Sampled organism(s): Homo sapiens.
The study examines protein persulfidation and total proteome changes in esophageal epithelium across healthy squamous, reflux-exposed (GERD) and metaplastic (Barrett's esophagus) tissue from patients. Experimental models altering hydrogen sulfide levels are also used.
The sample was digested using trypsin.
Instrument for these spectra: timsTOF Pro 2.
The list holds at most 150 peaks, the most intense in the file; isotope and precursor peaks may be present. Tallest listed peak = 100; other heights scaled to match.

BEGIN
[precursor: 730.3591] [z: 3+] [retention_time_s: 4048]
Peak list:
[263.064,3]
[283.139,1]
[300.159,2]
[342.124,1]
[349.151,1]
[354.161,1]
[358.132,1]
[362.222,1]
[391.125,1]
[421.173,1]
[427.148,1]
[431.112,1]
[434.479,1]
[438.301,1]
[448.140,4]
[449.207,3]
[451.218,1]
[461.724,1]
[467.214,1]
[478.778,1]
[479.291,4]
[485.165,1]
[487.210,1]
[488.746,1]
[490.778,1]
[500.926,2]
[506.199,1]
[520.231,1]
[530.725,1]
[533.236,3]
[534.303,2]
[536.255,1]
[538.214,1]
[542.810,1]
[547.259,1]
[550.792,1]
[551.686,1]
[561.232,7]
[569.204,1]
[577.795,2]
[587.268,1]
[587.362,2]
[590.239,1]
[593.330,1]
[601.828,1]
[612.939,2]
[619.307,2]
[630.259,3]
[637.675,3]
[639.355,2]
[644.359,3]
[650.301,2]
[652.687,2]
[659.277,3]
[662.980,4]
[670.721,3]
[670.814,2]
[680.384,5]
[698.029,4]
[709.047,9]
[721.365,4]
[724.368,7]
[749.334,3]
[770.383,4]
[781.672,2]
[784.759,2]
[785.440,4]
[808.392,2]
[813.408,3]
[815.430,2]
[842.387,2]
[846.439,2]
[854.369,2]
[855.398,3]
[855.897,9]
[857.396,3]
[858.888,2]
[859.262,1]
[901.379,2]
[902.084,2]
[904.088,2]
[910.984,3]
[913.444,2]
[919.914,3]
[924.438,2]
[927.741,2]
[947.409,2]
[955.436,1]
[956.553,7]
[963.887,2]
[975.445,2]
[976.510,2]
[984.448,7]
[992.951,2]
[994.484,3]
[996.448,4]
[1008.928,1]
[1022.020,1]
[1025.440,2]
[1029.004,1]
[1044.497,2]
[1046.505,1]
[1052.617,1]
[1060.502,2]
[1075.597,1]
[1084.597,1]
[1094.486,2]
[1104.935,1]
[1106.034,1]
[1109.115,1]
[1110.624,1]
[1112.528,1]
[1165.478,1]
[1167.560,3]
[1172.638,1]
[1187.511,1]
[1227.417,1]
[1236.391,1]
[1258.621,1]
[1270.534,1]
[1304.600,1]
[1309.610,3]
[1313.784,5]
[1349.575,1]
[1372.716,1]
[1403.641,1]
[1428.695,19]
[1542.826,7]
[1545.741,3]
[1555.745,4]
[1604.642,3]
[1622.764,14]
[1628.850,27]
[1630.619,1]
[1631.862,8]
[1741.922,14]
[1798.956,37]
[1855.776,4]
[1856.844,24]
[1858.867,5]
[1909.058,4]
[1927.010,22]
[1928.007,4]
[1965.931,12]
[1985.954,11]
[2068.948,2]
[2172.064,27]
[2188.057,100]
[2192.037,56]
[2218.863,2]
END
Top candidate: DM(ox)QGLSLDAASQPSKGGLLER, probability 0.90
PTMs: oxidation on M2
Formula: C90H153N27O34S
Calculated monoisotopic mass: 2188.0794 Da
Explained intensity: 22%
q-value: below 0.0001
From protein: Multivesicular body subunit 12A (MVB12A, Q96EY5)
Location: 165-185
Observed mass: 2188.055 Da
Residues whose order the peaks leave open: D1-M2, S6-A9, A10-S11, P13-K15, G16-R21
Ions assigned: b2 (263.064), b3 (391.125), b4 (448.140), y9 2+ (478.778), a5 (533.236), y10 2+ (542.810), b5 (561.232), b6-H2O (630.259), y6 (644.359), parent-H2O 3+ (724.368), b9 (947.409), y9 (956.553), y20-NH3 2+ (1029.004), y10 (1084.597), y16 (1628.850), y17 (1741.922), y18 (1798.956), y19 (1927.010), y19 isotope (1928.007)